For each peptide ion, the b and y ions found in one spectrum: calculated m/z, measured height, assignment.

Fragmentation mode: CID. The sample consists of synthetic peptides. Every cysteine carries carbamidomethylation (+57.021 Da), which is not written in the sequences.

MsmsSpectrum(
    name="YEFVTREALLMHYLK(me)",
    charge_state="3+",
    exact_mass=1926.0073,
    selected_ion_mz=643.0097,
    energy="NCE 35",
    mz_array=[287.671, 293.113, 353.191, 398.703, 409.733, 437.276, 440.182, 463.224, 466.275, 498.743, 501.794, 539.250, 555.285, 566.315, 574.335, 611.827, 677.347, 694.890, 705.375, 744.424, 745.877, 796.399, 818.459, 827.408, 882.479, 883.950, 925.441, 931.543, 996.479, 1002.581, 1109.563, 1222.647],
    intensity_array=[2, 8, 3, 1, 4, 4, 2, 1, 2, 5, 2, 1, 5, 2, 10, 7, 1, 10, 15, 14, 5, 2, 100, 4, 13, 5, 2, 4, 4, 1, 4, 2],
    label=["y4 2+", "b2", "y5 2+", "b6 2+", "y6 2+", "y3", "b3", "b7 2+", "y7 2+", "b8 2+", "y8 2+", "b4", "b9 2+", "y9 2+", "y4", "b10 2+", "b11 2+", "y11 2+", "y5", "y12 2+", "b12 2+", "b6", "y6", "b13 2+", "y14 2+", "b14 2+", "b7", "y7", "b8", "y8", "b9", "b10"]
)

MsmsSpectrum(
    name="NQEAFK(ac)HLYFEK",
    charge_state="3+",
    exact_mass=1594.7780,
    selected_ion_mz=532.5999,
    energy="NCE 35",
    mz_array=[243.109, 372.151, 418.719, 423.224, 443.188, 449.214, 503.771, 505.756, 577.306, 586.287, 587.288, 612.824, 677.346, 699.371, 725.344, 741.375, 836.430],
    intensity_array=[10, 3, 3, 1, 1, 2, 9, 1, 14, 2, 1, 33, 100, 2, 2, 5, 2],
    label=["b2", "b3", "y6 2+", "y3", "b4", "b7 2+", "y7 2+", "b8 2+", "y8 2+", "y4", "b9 2+", "y9 2+", "y10 2+", "y5", "b11 2+", "y11 2+", "y6"]
)

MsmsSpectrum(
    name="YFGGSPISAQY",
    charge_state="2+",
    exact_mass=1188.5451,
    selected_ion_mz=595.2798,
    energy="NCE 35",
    mz_array=[182.081, 310.140, 311.139, 368.160, 381.177, 425.182, 468.209, 512.214, 581.293, 609.267, 678.346, 722.351, 765.378, 809.383, 822.399, 879.421, 880.420, 1008.479, 1026.489],
    intensity_array=[96, 50, 50, 19, 15, 15, 100, 73, 38, 4, 73, 88, 19, 19, 4, 27, 46, 46, 12],
    label=["y1", "y2", "b2", "b3", "y3", "b4", "y4", "b5", "y5", "b6", "y6", "b7", "y7", "b8", "y8", "y9", "b9", "b10", "y10"]
)

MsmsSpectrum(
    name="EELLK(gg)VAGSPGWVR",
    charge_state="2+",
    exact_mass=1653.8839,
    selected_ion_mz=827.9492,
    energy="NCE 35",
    mz_array=[259.092, 274.187, 372.177, 460.267, 485.261, 517.288, 569.809, 585.823, 598.320, 614.341, 642.365, 691.359, 698.907, 701.373, 727.398, 740.893, 758.394, 763.428, 829.432, 897.504, 928.500, 954.525, 1041.557, 1138.610, 1170.638, 1195.632, 1283.722, 1381.711, 1480.779],
    intensity_array=[2, 5, 9, 2, 5, 3, 2, 11, 2, 100, 15, 4, 17, 35, 21, 2, 92, 7, 3, 28, 87, 14, 34, 2, 24, 2, 3, 6, 7],
    label=["b2", "y2", "b3", "y3", "b4", "y4", "b10 2+", "y10 2+", "b11 2+", "y5", "y11 2+", "b12 2+", "y12 2+", "y6", "b5", "b13 2+", "y7", "y13 2+", "y8", "b7", "y9", "b8", "b9", "b10", "y10", "b11", "y11", "b12", "b13"]
)

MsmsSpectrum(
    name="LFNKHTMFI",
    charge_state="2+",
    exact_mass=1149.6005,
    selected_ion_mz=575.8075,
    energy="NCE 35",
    mz_array=[261.160, 279.170, 371.206, 375.203, 410.211, 436.726, 445.731, 503.298, 510.260, 511.258, 519.266, 640.357, 648.317, 741.404, 776.412, 872.445, 890.455, 1019.513, 1037.524],
    intensity_array=[11, 10, 2, 3, 2, 8, 15, 3, 100, 47, 52, 1, 3, 6, 8, 16, 22, 8, 2],
    label=["b2", "y2", "b6 2+", "b3", "y3", "b7 2+", "y7 2+", "b4", "b8 2+", "y4", "y8 2+", "b5", "y5", "b6", "y6", "b7", "y7", "b8", "y8"]
)

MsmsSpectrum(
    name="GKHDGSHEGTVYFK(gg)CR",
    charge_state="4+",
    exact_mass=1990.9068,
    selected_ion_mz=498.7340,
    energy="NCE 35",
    mz_array=[175.119, 186.124, 242.123, 283.460, 289.147, 335.150, 336.149, 360.165, 362.682, 382.190, 423.527, 424.686, 438.210, 444.213, 453.197, 470.891, 472.549, 503.720, 518.909, 544.271, 553.255, 557.251, 572.782, 577.287, 582.263, 602.937, 606.606, 634.786, 637.303, 645.636, 708.321, 724.356, 887.419],
    intensity_array=[3, 7, 1, 3, 7, 42, 7, 8, 30, 1, 5, 7, 10, 24, 4, 56, 8, 3, 10, 19, 73, 3, 4, 54, 2, 66, 9, 100, 2, 1, 26, 27, 5],
    label=["y1", "b2", "y4 3+", "b8 3+", "y3 2+", "y2", "b10 3+", "b7 2+", "y4 2+", "y8 3+", "b12 3+", "b8 2+", "b4", "y5 2+", "b9 2+", "y10 3+", "b13 3+", "b10 2+", "y12 3+", "y7 2+", "b11 2+", "y13 3+", "y8 2+", "y3", "b6", "y14 3+", "b15 3+", "b12 2+", "y9 2+", "y15 3+", "b13 2+", "y4", "y5"]
)

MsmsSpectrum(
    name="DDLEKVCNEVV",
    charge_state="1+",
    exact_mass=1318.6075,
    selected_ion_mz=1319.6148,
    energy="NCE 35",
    mz_array=[473.188, 601.283, 620.271, 700.351, 719.339, 847.434, 860.382, 974.425, 976.477, 1089.561, 1103.467, 1202.536, 1204.588],
    intensity_array=[10, 13, 1, 58, 2, 23, 21, 17, 10, 45, 45, 100, 35],
    label=["b4", "b5", "y5", "b6", "y6", "y7", "b7", "b8", "y8", "y9", "b9", "b10", "y10"]
)

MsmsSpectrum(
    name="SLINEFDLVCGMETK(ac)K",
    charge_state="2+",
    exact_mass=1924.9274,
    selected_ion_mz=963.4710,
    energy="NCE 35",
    mz_array=[314.207, 317.218, 418.266, 428.250, 497.738, 547.309, 554.280, 557.293, 611.794, 678.349, 685.328, 704.361, 735.371, 749.849, 806.871, 819.388, 863.413, 890.418, 895.401, 919.955, 932.472, 994.470, 1031.541, 1107.554, 1191.571, 1222.581, 1248.593, 1369.649, 1379.633, 1498.692, 1508.676, 1609.724, 1612.734, 1779.829],
    intensity_array=[2, 5, 16, 3, 3, 25, 3, 8, 2, 6, 4, 15, 48, 2, 12, 18, 20, 7, 100, 19, 80, 45, 33, 21, 16, 27, 1, 27, 16, 5, 8, 6, 6, 9],
    label=["b3", "y2", "y3", "b4", "y8 2+", "y4", "y9 2+", "b5", "y10 2+", "y5", "y11 2+", "b6", "y6", "y12 2+", "y13 2+", "b7", "y14 2+", "b15 2+", "y7", "y15 2+", "b8", "y8", "b9", "y9", "b10", "y10", "b11", "y11", "b12", "y12", "b13", "b14", "y13", "b15"]
)

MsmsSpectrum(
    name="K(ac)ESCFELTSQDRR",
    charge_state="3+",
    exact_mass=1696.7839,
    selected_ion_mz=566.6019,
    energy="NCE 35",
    mz_array=[166.114, 300.155, 331.220, 387.187, 438.238, 502.760, 547.218, 576.294, 656.309, 699.825, 764.346, 1367.578],
    intensity_array=[3, 7, 4, 2, 5, 2, 1, 3, 8, 100, 17, 4],
    label=["y2 2+", "b2", "y2", "b3", "y7 2+", "y8 2+", "b4", "y9 2+", "y10 2+", "y11 2+", "y12 2+", "b11"]
)

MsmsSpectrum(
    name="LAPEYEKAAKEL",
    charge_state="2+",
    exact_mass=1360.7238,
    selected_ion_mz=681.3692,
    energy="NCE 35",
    mz_array=[389.239, 531.314, 589.309, 615.822, 624.827, 659.409, 703.330, 788.451, 902.462, 951.515, 973.499, 1101.594, 1177.610],
    intensity_array=[1, 1, 100, 8, 8, 3, 1, 2, 3, 3, 3, 3, 4],
    label=["y3", "y5", "y10 2+", "b11 2+", "y11 2+", "y6", "b6", "y7", "b8", "y8", "b9", "b10", "y10"]
)

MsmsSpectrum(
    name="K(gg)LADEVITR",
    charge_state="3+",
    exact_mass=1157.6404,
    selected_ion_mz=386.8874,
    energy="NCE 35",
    mz_array=[175.119, 195.129, 214.137, 244.663, 271.650, 276.167, 309.184, 336.172, 356.229, 366.698, 389.251, 402.217, 427.266, 442.248, 458.759, 488.319, 492.772, 542.293, 617.362, 671.336, 770.404],
    intensity_array=[52, 51, 3, 41, 4, 99, 6, 27, 11, 8, 3, 4, 8, 58, 2, 29, 8, 12, 3, 100, 37],
    label=["y1", "y3 2+", "b3 2+", "y4 2+", "b4 2+", "y2", "y5 2+", "b5 2+", "b2", "y6 2+", "y3", "y7 2+", "b3", "b7 2+", "y8 2+", "y4", "b8 2+", "b4", "y5", "b5", "b6"]
)

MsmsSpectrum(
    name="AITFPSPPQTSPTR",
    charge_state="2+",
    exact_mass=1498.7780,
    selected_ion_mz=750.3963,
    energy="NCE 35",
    mz_array=[286.176, 373.219, 393.709, 433.245, 442.235, 460.251, 485.751, 530.297, 534.278, 561.299, 607.812, 617.329, 658.336, 689.358, 714.382, 786.410, 811.435, 883.463, 939.493, 970.495, 1040.541, 1067.548, 1127.573, 1214.616, 1315.664, 1325.674],
    intensity_array=[4, 9, 1, 6, 8, 5, 2, 3, 33, 3, 22, 7, 23, 4, 17, 4, 5, 28, 2, 8, 5, 100, 8, 6, 1, 3],
    label=["b3", "y3", "y7 2+", "b4", "y8 2+", "y4", "y9 2+", "b5", "y10 2+", "y5", "y11 2+", "b6", "y12 2+", "y6", "b7", "y7", "b8", "y8", "b9", "y9", "b10", "y10", "b11", "y11", "y12", "b13"]
)

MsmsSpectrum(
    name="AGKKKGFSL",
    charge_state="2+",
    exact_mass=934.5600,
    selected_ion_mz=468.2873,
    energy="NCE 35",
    mz_array=[219.134, 257.161, 340.211, 359.224, 366.202, 385.256, 402.740, 404.258, 423.224, 432.769, 513.351, 551.319, 570.372, 679.414, 717.441, 804.473, 807.509, 864.530],
    intensity_array=[21, 13, 2, 27, 3, 22, 100, 49, 5, 78, 11, 33, 5, 56, 24, 6, 5, 2],
    label=["y2", "b3", "y6 2+", "b7 2+", "y3", "b4", "b8 2+", "y7 2+", "y4", "y8 2+", "b5", "y5", "b6", "y6", "b7", "b8", "y7", "y8"]
)